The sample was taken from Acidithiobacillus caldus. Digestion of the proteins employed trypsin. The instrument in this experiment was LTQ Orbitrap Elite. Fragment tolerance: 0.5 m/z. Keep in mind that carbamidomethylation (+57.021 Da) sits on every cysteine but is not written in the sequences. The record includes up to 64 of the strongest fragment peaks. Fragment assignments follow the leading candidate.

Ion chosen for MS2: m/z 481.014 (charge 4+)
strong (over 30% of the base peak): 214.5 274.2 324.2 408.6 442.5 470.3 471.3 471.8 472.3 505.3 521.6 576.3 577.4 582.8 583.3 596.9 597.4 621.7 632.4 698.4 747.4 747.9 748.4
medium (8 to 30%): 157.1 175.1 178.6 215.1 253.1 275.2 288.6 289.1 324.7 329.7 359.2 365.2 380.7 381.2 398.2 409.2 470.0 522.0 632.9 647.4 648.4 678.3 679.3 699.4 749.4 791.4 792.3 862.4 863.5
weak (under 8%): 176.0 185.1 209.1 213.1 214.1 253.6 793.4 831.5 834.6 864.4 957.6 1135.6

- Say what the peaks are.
  175.1,y1 +R
359.2,y3 +SP
698.4,y6 +PLE
596.9,y10++
632.4,y11++ +A
747.4,y13++ +TE
214.5,b3++ +RRD
329.7,b5++ +TE
365.2,b6++ +A
470.3,b8++ +PL
408.6,b10+++ +QR
521.6,b13+++ +PLE
157.1,y1-H2O or b2++
699.4,y6 13C

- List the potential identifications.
  RRDTEAPLQRPLESPR (prob. 98%)

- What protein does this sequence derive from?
  4-methyl-5(B-hydroxyethyl)-thiazole monophosphate biosynthesis protein (BAE30_05405, A0A1E7YXN2), residues 173 to 188 (not unique: other genes encoding it, 1).

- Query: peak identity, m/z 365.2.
  The ion b6++ gives the peak at m/z 365.2; it corresponds to the first 6 residues (RRDTEA), charge 2+.

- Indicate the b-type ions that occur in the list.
  b3, b5, b6, b8, b10 and b13.